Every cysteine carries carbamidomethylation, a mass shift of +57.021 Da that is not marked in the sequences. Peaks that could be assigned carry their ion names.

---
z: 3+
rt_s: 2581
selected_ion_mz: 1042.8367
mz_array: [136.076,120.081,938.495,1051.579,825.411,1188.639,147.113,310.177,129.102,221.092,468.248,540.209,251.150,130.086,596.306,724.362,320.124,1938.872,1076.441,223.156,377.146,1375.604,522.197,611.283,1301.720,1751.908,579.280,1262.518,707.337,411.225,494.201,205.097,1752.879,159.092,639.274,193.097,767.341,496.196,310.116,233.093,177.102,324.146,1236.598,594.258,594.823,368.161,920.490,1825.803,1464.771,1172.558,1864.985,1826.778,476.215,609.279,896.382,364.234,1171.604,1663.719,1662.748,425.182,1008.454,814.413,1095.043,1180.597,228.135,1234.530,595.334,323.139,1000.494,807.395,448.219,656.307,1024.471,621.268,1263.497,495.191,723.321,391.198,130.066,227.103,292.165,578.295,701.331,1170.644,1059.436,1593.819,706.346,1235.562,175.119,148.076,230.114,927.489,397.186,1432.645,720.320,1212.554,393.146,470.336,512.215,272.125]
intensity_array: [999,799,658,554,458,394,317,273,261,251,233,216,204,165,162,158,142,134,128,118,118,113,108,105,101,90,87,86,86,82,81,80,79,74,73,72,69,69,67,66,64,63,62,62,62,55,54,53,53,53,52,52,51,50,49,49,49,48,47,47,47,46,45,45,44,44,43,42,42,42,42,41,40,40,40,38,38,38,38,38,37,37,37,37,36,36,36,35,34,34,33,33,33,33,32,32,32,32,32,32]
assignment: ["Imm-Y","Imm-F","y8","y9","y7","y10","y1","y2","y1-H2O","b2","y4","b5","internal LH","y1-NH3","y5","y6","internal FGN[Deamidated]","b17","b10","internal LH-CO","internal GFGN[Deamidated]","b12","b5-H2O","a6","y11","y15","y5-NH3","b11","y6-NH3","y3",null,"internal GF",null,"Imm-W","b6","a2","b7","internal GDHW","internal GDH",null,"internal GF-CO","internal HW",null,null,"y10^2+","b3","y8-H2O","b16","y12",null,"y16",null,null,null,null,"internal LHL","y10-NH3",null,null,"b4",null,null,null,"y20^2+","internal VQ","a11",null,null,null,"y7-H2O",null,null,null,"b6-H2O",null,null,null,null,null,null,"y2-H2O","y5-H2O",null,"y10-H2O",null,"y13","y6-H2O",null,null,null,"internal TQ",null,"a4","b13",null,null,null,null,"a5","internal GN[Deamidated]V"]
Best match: YGFGN[Deamidated]VQGDHWLGTEYLHLLTQQGTYK - secure, 99%
Modified residues: deamidation on N5
Calculated mass: 3125.4883 Da
Precursor mass error: -0.0 ppm
Share of listed intensity explained: 85%
Backbone bonds with an ion: 23 of 26
Order not shown by the fragments: Y1-G2, G8-H10

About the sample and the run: The sample was digested using trypsin. Run on Q Exactive HF, fragmented with HCD.